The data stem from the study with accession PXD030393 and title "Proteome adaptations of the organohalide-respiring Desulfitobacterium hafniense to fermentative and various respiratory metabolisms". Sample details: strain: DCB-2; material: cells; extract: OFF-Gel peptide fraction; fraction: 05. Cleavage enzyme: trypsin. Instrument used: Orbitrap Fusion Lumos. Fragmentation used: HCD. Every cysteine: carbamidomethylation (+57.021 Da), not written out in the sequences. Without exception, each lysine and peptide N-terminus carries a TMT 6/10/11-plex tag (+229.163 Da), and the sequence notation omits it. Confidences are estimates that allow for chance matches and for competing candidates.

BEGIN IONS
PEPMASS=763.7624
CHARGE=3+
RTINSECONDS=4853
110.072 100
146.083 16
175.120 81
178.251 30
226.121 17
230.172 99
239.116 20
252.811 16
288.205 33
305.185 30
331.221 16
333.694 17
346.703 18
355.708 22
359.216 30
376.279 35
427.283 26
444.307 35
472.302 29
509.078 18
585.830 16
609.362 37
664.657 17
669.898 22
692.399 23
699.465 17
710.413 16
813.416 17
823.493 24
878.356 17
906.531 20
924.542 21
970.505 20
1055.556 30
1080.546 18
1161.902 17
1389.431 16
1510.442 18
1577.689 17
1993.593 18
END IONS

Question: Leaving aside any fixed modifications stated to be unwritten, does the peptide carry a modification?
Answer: No.

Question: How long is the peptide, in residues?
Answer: 17 amino acid residues.

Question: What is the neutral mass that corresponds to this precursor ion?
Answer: 2288.265 Da; that is (m/z − 1.00728) times 3.

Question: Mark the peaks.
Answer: 110.072 = imm(H); 175.120 = y1; 230.172 = intact tag; 239.116 = int(HT); 305.185 = b3++; 331.221 = y2; 346.703 = b4-H2O++; 355.708 = b4++; 359.216 = b1; 427.283 = y3-NH3; 444.307 = y3; 472.302 = b2; 609.362 = b3; 692.399 = b4-H2O; 710.413 = b4; 823.493 = b5; 906.531 = b6-H2O; 924.542 = b6; 970.505 = y8-NH3

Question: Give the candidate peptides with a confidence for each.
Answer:
1. ELHTITHLQGELEDLRR	99%

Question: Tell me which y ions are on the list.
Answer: y1, y2 and y3.

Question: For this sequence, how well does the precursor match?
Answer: With a calculated m/z of 763.7553, the error comes to +9.3 ppm.

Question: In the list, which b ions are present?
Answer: b1, b2, b3, b4, b5 and b6.